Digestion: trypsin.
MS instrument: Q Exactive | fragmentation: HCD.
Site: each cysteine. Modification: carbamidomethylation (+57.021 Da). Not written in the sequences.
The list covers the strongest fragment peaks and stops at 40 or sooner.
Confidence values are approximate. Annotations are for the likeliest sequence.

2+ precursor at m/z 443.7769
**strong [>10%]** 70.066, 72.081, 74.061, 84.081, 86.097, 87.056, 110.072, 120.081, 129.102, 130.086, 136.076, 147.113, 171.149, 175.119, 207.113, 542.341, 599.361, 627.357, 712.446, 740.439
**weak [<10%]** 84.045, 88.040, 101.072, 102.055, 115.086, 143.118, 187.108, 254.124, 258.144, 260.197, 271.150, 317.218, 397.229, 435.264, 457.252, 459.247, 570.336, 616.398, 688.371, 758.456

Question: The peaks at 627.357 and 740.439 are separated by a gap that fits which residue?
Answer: The difference is 113.082, which corresponds to leucine or isoleucine (L/I), residue mass 113.084.

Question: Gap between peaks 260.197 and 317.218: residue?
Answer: The gap amounts to 57.021; the matching residue is glycine (G) at residue mass 57.021.

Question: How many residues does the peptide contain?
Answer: The peptide has 8 residues.

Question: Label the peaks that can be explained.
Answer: 147.113: y(1); 260.197: y(2); 317.218: y(3); 616.398: y(6); 271.150: b(2); 457.252: b(4); 570.336: b(5); 627.357: b(6); 740.439: b(7); 129.102: y(1)-H2O; 130.086: y(1)-NH3; 254.124: b(2)-NH3; 87.056: a(1); 542.341: a(5); 599.361: a(6); 712.446: a(7); 435.264: parent-NH3 2+; 187.108: internal-VS; 258.144: internal-SLG; 72.081: Imm-V; 84.081: Imm-K-NH3; 86.097: Imm-L/I

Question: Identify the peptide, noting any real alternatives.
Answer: NRVSLGLK
Estimated confidence: 99%

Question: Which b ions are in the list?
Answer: b2, b4, b5, b6 and b7.

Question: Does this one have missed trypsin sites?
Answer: Uncut after R2; total 1.

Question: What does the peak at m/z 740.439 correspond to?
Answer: The peak at m/z 740.439 comes from b(7), that is, the first 7 residues (NRVSLGL), charge 1+.